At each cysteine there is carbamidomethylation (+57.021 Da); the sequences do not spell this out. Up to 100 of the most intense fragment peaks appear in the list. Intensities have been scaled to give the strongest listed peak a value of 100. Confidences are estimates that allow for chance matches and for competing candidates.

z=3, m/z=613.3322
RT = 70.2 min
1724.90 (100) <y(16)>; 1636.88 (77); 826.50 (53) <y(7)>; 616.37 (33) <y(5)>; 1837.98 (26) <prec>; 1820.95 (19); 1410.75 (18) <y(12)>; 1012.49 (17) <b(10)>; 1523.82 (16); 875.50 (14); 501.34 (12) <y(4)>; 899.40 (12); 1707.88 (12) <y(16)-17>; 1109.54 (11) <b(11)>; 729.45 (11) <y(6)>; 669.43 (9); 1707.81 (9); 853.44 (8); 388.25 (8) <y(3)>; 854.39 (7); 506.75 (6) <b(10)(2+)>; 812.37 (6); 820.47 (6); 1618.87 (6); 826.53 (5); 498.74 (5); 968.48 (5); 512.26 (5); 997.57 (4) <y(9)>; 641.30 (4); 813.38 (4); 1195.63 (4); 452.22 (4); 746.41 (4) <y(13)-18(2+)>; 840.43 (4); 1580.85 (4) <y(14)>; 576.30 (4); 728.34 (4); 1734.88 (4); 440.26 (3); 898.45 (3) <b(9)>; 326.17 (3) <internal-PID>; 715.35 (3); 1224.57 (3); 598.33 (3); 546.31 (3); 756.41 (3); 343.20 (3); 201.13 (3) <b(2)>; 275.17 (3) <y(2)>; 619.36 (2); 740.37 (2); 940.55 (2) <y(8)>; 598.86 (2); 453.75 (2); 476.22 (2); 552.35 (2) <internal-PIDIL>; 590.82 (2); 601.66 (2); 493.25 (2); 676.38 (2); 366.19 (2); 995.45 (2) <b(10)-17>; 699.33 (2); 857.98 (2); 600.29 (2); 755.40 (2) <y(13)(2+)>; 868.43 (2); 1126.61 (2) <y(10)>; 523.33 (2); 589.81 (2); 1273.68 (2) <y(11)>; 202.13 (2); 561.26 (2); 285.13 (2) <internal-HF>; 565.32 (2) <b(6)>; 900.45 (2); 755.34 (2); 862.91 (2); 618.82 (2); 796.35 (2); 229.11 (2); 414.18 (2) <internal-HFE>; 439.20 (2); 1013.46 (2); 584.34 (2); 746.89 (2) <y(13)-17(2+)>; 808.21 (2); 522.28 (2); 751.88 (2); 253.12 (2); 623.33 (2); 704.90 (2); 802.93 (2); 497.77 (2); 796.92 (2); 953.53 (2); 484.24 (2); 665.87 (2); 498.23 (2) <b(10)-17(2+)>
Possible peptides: {"ISGAVHFEGNPIDILQK": 0.99}
Modified residues: none
Molecular formula: C83H132N22O25
Matched intensity: 51%
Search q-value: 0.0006
Specificity: one end was not made by the enzyme

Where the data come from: Sample from Flavobacterium johnsoniae. Recorded for this sample: medium: CYE medium. Cleaved with trypsin. The instrument used was timsTOF Pro.